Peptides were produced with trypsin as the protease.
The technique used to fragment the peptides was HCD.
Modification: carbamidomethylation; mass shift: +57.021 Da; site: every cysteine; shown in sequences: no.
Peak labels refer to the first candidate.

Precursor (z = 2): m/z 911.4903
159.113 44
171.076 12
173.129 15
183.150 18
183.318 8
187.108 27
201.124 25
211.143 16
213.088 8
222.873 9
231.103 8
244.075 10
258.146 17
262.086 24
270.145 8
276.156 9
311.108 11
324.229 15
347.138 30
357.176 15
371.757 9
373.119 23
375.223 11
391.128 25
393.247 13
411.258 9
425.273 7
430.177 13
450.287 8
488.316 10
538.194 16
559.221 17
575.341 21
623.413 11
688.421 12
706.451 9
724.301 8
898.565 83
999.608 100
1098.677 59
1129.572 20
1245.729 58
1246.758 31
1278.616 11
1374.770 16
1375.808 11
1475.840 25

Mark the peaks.
159.113 -> a2; 173.129 -> VT-28 internal; 183.150 -> PL-28 internal; 187.108 -> b2; 201.124 -> VT internal; 211.143 -> PL internal; 244.075 -> CT-18 internal; 258.146 -> y2-18; 262.086 -> CT internal; 276.156 -> y2; 324.229 -> PLL internal; 347.138 -> b3; 373.119 -> CTE-18 internal; 375.223 -> y3; 391.128 -> CTE internal; 411.258 -> VTPL internal; 425.273 -> TPLL internal; 430.177 -> b4-18; 488.316 -> y4; 538.194 -> CTEF internal; 559.221 -> b5-18; 575.341 -> y5; 623.413 -> PLLSLV internal; 688.421 -> y6; 724.301 -> b6; 898.565 -> y8; 999.608 -> y9; 1098.677 -> y10; 1245.729 -> y11; 1374.770 -> y12; 1475.840 -> y13

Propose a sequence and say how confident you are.
* SVCTEFVTPLLSLVEK | 99%

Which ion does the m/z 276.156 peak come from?
m/z 276.156, ion y2, the last 2 residues (EK), charge 1+.

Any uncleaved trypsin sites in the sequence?
Missed sites: 0.